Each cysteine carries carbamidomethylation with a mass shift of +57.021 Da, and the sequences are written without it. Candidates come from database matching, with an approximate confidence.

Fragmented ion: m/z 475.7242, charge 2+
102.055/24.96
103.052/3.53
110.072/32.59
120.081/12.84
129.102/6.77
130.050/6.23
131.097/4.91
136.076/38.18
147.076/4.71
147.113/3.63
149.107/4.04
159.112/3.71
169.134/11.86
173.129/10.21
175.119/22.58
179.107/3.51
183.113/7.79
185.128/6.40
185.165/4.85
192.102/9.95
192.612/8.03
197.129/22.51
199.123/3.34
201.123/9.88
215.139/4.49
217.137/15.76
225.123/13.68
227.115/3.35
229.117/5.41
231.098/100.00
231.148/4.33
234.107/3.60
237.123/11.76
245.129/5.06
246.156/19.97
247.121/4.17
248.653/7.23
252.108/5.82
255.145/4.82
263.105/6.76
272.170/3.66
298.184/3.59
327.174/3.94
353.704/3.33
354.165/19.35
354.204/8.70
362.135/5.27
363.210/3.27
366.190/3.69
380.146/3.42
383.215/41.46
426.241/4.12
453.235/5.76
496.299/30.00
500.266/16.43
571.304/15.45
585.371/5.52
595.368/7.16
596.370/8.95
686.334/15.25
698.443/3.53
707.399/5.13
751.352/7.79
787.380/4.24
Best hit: YTDAPMPR
Est. probability: 99%
Mods: none
Formula: C41H63N11O13S
Theoretical neutral mass: 949.4328 Da
Precursor error: +1.2 ppm
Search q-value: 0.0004
From protein: AMP-dependent synthetase/ligase domain-containing protein (LOC112274105, A9U3Q4)
Ions assigned: 136.076 imm(Y) | 175.119 y1+ | 237.123 a2+ | 255.145 y2-NH3+ | 272.170 y2+ | 362.135 b3-H2O+ | 380.146 b3+ | 500.266 y4+ | 571.304 y5+ | 686.334 y6+ | 787.380 y7+

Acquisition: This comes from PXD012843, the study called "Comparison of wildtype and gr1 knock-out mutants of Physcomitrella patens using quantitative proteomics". In terms of species, the sample is from Physcomitrium patens. The sample: material: protonema; treatment: high light; time: 1 h; mixed genotypes: wild type background (plastid roGFP2 sensor line) and gr1 knockout. The proteins had been digested by trypsin. The mass spectrometer used was Q Exactive, with HCD as the fragmentation method.